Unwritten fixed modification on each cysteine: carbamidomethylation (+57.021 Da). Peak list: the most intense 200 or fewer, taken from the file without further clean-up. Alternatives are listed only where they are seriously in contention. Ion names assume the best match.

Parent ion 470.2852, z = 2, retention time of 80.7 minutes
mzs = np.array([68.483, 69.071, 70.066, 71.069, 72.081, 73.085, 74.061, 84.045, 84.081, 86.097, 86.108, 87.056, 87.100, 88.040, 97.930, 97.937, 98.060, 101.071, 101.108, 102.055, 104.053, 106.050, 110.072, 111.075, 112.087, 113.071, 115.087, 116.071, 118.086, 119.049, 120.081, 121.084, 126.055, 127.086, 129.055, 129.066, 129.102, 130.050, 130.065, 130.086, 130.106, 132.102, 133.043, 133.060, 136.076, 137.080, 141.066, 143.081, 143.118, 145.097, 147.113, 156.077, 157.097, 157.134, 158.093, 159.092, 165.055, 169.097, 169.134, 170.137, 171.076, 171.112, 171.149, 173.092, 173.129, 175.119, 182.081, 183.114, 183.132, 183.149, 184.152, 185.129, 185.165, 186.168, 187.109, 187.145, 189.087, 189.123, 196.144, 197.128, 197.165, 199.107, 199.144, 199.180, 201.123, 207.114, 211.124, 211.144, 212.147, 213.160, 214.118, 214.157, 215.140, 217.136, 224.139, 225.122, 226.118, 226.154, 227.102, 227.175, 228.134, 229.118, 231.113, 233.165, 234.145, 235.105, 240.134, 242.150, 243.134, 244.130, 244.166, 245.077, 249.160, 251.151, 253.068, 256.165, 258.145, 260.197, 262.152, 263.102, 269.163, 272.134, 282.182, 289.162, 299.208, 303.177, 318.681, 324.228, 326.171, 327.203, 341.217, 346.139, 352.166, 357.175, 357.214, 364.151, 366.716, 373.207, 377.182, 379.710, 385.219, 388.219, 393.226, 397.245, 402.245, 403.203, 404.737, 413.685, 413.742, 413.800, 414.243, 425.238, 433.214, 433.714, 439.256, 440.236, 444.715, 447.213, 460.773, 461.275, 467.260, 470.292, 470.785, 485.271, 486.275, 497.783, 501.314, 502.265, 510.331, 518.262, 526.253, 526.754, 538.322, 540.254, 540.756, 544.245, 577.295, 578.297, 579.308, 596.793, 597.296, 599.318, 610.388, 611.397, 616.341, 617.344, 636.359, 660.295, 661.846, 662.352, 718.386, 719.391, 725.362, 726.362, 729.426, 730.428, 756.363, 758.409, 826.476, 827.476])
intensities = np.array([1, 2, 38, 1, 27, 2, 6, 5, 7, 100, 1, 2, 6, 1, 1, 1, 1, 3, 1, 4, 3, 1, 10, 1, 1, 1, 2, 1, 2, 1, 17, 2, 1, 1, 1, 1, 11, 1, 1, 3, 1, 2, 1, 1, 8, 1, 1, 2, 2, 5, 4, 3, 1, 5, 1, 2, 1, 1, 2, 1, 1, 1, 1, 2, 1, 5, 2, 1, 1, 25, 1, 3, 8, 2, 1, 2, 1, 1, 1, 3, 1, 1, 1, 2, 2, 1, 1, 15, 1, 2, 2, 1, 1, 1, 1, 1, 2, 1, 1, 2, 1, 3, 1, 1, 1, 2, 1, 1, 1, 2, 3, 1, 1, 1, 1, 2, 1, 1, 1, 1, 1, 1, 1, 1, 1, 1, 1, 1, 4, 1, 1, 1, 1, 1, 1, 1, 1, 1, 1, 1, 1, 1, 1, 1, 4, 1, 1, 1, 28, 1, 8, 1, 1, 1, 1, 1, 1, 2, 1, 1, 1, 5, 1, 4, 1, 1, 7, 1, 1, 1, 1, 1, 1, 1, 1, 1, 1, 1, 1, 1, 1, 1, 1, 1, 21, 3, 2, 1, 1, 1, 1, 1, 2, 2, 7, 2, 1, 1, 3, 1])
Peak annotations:
m/z 70.066: imm P
m/z 71.069: imm P isotope
m/z 72.081: imm V
m/z 73.085: imm V isotope
m/z 86.097: imm L/I
m/z 87.056: imm N
m/z 87.100: imm L/I isotope
m/z 88.040: imm D
m/z 112.087: imm R-17
m/z 158.093: y1-17
m/z 175.119: y1
m/z 183.149: a2
m/z 184.152: a2 isotope
m/z 185.165: VL-28 internal
m/z 186.168: VL-28 internal isotope
m/z 201.123: ID-28 internal
m/z 211.144: b2
m/z 212.147: b2 isotope
m/z 213.160: VL internal
m/z 228.134: LN internal
m/z 229.118: ID internal
m/z 272.134: y2-17
m/z 289.162: y2
m/z 324.228: b3
m/z 326.171: PID internal
m/z 327.203: VLN internal
m/z 385.219: y3-17
m/z 402.245: y3
m/z 404.737: y7-18^2+
m/z 413.742: y7^2+
m/z 414.243: y7^2+ isotope
m/z 425.238: PIDV internal
m/z 439.256: b4
m/z 501.314: y4
m/z 510.331: a5
m/z 538.322: b5
m/z 599.318: y5-17
m/z 616.341: y5
m/z 617.344: y5 isotope
m/z 729.426: y6
m/z 730.428: y6 isotope
m/z 826.476: y7
m/z 827.476: y7 isotope
Top hit: LPIDVLNR (0.99)
Modified residues: none | Calculated mass: 938.5549 Da | Error: +1.0 ppm | Backbone bonds with an ion: 7 of 7 | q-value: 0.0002 | Source protein: Vitellogenin (NEMVEDRAFT_v1g205229, A7S177) | Position in protein: 469-476 | Order taken from the database: none

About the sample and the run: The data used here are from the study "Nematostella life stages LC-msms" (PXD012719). This sample is of Nematostella vectensis origin. Cleavage enzyme: trypsin. Note that the data were acquired on Q Exactive with HCD fragmentation.